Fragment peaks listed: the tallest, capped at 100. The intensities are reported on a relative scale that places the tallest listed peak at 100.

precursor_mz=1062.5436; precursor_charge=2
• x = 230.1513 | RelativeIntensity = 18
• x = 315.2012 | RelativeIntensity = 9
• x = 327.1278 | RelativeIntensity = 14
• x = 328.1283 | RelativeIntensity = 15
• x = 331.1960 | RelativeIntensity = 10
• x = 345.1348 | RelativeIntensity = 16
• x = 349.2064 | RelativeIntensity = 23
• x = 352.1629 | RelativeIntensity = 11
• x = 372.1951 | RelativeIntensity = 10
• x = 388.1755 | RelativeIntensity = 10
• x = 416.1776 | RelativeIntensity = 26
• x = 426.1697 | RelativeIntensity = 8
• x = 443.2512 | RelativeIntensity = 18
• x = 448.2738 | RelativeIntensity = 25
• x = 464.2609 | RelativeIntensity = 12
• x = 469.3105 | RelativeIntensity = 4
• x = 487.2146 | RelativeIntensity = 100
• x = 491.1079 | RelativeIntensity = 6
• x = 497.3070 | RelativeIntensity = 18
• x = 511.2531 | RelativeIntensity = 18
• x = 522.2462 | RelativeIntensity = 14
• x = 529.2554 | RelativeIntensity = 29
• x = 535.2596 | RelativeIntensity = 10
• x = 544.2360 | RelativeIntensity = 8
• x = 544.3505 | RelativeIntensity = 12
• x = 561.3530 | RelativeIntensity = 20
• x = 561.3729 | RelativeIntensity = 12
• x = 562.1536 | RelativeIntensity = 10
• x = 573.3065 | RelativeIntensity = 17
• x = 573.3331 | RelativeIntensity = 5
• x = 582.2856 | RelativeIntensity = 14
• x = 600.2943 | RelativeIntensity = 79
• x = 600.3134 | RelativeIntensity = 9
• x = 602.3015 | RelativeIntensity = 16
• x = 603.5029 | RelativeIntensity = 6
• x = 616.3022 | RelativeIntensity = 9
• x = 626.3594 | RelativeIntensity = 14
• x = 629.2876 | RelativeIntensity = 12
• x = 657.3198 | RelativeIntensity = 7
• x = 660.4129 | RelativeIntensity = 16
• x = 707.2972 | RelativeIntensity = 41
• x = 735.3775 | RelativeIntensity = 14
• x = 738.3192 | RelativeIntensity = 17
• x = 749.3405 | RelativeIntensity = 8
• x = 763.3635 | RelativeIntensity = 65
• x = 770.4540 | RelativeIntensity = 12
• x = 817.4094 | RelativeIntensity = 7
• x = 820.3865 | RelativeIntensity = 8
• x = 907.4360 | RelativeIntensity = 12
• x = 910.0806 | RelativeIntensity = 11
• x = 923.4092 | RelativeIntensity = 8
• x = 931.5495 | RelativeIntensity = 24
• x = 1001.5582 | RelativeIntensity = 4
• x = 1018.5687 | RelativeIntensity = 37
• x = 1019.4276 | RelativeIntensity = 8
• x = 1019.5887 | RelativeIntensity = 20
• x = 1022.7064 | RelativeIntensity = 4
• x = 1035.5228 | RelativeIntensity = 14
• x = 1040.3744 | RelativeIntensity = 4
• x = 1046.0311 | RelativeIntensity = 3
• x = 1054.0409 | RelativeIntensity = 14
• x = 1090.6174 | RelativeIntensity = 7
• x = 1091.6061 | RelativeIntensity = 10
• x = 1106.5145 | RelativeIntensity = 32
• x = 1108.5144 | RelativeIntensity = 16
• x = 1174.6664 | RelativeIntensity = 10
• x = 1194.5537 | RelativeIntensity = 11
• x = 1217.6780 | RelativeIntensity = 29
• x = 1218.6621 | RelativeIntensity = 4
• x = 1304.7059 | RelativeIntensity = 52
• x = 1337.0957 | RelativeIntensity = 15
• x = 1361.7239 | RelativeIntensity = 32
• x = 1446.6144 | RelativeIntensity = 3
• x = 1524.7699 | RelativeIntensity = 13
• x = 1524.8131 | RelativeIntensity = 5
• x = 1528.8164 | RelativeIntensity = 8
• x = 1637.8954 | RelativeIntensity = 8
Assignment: DAASAAIYGSQASN[+0.9840]GVVLVTTK
Match confidence: 85%
Elemental formula: C91H150N24O34
Mass error: -0.9 ppm
Backbone bonds with an ion: 12 of 21
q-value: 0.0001
Observed mass: 2123.073 Da
Order not fixed by the main ion series: D1-S4, Q11-A12, N14-V17, T20-K22
Peak identities: 230.1513 is y2-H2O, 327.1278 is b4-H2O, 331.1960 is y3-H2O, 345.1348 is b4, 349.2064 is y3, 416.1776 is b5, 448.2738 is y4, 487.2146 is b6, 561.3530 is y5, 582.2856 is b7-H2O, 600.2943 is b7, 763.3635 is b8, 820.3865 is b9, 931.5495 is y9, 1001.5582 is y10-NH3, 1018.5687 is y10, 1054.0409 is precursor-NH3^2, 1106.5145 is b12, 1217.6780 is y12, 1304.7059 is y13, 1361.7239 is y14, 1524.7699 is y15, 1637.8954 is y16

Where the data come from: The sample material stems from Flavobacterium johnsoniae. Conditions of this sample: medium: CYE medium. Proteins were digested with trypsin. The mass spectrometer was timsTOF Pro.